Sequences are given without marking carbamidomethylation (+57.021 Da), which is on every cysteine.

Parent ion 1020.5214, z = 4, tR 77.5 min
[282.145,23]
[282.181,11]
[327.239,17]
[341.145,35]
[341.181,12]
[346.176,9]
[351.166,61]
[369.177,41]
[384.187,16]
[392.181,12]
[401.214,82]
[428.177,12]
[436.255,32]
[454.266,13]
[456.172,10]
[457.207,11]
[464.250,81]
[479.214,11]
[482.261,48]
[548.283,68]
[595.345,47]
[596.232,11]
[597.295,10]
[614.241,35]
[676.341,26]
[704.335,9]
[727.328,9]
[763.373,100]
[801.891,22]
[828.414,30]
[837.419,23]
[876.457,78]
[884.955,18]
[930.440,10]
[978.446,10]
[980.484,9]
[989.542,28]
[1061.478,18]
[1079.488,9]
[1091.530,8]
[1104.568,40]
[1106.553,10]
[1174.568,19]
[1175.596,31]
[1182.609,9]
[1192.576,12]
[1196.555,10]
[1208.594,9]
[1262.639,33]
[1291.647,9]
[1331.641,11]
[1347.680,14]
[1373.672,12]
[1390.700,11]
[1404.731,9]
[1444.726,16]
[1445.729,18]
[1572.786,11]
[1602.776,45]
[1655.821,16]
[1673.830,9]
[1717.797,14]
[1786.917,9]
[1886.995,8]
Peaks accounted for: 401.214: y3; 548.283: y4; 676.341: y5; 763.373: y6; 876.457: y7; 989.542: y8; 1104.568: y9; 1175.596: y10; 1262.639: y11; 1390.700: y12; 1602.776: y14; 801.891: y14 2+; 1717.797: y15; 282.145: b3; 369.177: b4; 482.261: b5; 595.345: b6; 1331.641: b12; 1444.726: b13; 1572.786: b14; 1673.830: b15; 837.419: b15 2+; 1786.917: b16; 384.187: y3-NH3; 1373.672: y12-NH3; 351.166: b4-H2O; 464.250: b5-H2O; 1655.821: b15-H2O; 828.414: b15-H2O 2+; 884.955: b16-H2O 2+; 341.181: a4; 454.266: a5; 341.145: internal PDQ; 392.181: internal YLD; 428.177: internal PDQS; 456.172: internal DPDQ; 479.214: internal SYLD; 614.241: internal PDQSAD; 1445.729: b13 isotope
Putative peptide: (pyro)-QVASIIMNEHPQIQTIVLSYLDPDQSADILSQFPER (99%)
Mods: cyclisation to pyroglutamate on the N-terminus
Chemical formula: C181H284N46O59S
Calculated monoisotopic mass: 4078.0357 Da
Precursor mass error: +5.1 ppm
Intensity explained: 81%
Backbone bonds with an ion: 21 of 35
Taxon: Aliivibrio salmonicida
Measured neutral mass: 4078.056 Da

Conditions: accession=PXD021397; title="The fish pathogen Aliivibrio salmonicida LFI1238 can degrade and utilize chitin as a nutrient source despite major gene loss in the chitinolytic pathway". The biological source of the sample is Aliivibrio salmonicida LFI1238. The protein sample was treated with trypsin for digestion. Spectra from Q Exactive, fragmentation method HCD.